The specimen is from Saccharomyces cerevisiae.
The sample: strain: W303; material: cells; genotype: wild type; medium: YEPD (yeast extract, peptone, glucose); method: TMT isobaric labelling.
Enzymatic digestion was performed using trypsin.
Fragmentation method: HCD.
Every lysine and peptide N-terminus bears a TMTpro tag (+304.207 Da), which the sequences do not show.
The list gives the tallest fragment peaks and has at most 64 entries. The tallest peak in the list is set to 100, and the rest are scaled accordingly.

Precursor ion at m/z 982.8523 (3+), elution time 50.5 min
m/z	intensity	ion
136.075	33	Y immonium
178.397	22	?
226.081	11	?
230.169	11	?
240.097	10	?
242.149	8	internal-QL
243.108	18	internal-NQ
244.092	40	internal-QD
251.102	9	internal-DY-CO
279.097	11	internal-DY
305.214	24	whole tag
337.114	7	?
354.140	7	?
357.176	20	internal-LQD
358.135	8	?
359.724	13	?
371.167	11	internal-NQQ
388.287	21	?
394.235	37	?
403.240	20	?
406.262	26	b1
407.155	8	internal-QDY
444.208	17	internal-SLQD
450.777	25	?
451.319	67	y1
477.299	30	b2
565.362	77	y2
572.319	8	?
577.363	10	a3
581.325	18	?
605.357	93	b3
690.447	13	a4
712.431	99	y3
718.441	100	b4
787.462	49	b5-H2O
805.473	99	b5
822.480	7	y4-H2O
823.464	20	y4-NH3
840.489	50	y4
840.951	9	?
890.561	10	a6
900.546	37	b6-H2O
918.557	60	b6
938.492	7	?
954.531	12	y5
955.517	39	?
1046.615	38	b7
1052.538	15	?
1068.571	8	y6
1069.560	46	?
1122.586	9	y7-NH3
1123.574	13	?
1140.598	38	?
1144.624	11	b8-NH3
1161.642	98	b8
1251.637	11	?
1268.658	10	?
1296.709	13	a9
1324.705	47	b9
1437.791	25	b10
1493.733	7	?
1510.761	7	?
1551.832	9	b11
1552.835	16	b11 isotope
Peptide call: TAQLSLQDYLNQQANNQFNK (prob. 0.99)
Modifications: only the fixed ones; Formula: C116[13C]14H206N32[15N]4O41; Calculated mass: 2945.5492 Da; Precursor error: -4.8 ppm; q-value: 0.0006; Protein's organism: Saccharomyces cerevisiae